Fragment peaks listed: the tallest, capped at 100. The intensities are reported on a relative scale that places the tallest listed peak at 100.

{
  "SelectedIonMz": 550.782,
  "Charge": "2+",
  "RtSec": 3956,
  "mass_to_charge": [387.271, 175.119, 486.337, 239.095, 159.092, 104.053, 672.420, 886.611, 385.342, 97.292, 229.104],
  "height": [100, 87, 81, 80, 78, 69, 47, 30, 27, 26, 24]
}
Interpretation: [-17.0265]-QAMDWVVLR
Confidence: almost certain
Not ruled out: none
Elemental formula: C50H77N13O13S
Calculated monoisotopic mass: 1099.5485 Da
Backbone bonds with an ion: 4 of 8
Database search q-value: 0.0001
Protein's organism: Caulobacter vibrioides
Measured neutral mass: 1099.549 Da
Order taken from the database: Q1-D4, V7-L8
Peak labels: 387.271 y(3); 175.119 y(1); 486.337 y(4); 159.092 W immonium; 104.053 M immonium; 672.420 y(5)

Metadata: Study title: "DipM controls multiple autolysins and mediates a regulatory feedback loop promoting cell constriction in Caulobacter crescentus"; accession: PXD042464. Biological source: Caulobacter vibrioides. The sample: strain: NA1000 derivative; material: cells; extract: anti-FLAG co-immunoprecipitation after formaldehyde crosslinking. enzyme=trypsin. Fragmentation was carried out by HCD, with Q Exactive Plus as the instrument.